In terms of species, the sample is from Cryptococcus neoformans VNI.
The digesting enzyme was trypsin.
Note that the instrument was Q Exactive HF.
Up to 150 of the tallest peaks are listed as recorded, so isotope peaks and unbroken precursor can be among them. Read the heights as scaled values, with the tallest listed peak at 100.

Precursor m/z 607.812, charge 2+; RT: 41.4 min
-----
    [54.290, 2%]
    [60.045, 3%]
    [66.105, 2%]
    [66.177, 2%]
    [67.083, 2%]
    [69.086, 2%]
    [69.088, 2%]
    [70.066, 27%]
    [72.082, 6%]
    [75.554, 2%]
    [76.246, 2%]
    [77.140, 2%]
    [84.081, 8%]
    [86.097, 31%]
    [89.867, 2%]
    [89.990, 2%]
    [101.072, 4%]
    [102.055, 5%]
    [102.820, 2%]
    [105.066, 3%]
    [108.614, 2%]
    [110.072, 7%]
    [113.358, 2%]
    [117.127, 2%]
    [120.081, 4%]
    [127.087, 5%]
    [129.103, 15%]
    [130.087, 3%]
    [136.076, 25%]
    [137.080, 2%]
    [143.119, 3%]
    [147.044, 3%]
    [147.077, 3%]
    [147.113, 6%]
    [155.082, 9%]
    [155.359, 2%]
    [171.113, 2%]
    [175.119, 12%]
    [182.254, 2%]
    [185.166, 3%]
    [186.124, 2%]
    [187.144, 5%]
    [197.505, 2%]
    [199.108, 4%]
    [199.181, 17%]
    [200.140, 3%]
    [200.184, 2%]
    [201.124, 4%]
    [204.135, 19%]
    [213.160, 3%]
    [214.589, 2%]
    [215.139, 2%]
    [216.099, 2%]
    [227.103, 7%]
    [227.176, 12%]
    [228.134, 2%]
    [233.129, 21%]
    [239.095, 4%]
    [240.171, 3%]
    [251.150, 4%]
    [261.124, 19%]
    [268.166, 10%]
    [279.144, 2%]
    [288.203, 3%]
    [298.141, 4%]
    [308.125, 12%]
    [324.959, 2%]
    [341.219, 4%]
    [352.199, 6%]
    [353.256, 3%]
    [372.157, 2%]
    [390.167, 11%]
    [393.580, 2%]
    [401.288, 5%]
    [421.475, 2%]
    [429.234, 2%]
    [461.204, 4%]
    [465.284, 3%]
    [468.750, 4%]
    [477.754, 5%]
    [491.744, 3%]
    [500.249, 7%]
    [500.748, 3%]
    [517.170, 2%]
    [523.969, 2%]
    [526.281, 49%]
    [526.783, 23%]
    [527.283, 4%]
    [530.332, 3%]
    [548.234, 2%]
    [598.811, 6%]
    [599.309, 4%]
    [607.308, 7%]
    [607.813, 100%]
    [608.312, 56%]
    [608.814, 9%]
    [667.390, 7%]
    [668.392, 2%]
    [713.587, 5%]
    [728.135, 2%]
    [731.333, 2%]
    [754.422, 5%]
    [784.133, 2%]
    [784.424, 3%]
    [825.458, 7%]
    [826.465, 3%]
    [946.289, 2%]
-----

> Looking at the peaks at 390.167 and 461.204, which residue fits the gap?
Gap 71.037: alanine (A), residue mass 71.037.

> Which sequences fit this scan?
YPEASHELLR
Probability correct: 99%

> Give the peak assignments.
60.045  immonium S
70.066  immonium P
86.097  immonium L/I
102.055  immonium E
110.072  immonium H
136.076  immonium Y
137.080  immonium Y M+1
175.119  y(1)+
199.108  internal PE-CO
199.181  internal LL-CO
200.184  internal LL-CO M+1
227.103  internal PE
227.176  internal LL
233.129  a(2)+
261.124  b(2)+
288.203  y(2)+
298.141  internal PEA
372.157  b(3)-H2O+
390.167  b(3)+
401.288  y(3)+
461.204  b(4)+
468.750  y(8)-H2O++
477.754  y(8)++
526.281  y(9)++
526.783  y(9)++ M+1
527.283  y(9)++ M+2
530.332  y(4)+
548.234  b(5)+
598.811  parent-H2O++
599.309  parent-H2O++ M+1
607.813  parent++
608.312  parent++ M+1
608.814  parent++ M+2
667.390  y(5)+
668.392  y(5)+ M+1
754.422  y(6)+
825.458  y(7)+
826.465  y(7)+ M+1

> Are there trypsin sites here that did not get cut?
Zero missed sites.

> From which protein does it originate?
Uroporphyrinogen decarboxylase (CNAG_06799, J9VHZ0), residues 193 to 202.

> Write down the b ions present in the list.
b2, b3, b4 and b5.